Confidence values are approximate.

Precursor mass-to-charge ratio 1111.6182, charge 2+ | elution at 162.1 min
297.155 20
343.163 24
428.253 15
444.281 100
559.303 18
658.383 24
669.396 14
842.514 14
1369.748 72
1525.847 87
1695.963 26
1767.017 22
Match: ADGVLAGLGVADEVLAIVDPTVK
Reliability: 0.90
Other candidates: none in contention
Theoretical neutral mass: 2221.2206 Da
Error: +0.6 ppm
Bond coverage: 9 of 22
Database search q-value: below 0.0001
Protein: Nicotinate-nucleotide pyrophosphorylase [carboxylating] (CHLRE_02g141200v5, A8J0N3)
Position in protein: 57-79
Observed mass: 2221.222 Da
Residues whose order the peaks leave open: A1-V4, G7-L8, G9-V10, A11-L15, A16-I17, P20-K23
Fragment annotation: 343.16 = b4, 444.28 = y4, 559.30 = y5, 658.38 = y6, 842.51 = y8, 1369.75 = y13, 1525.85 = y15, 1695.96 = y17, 1767.02 = y18

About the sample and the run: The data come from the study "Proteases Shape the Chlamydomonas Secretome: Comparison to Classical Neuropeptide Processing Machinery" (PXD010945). Organism of origin: Chlamydomonas reinhardtii. The sample: material: soluble secretome of mating gametes; extract: SDS-PAGE gel slice, tryptic digest. The protease here was trypsin. Instrument: Orbitrap Fusion.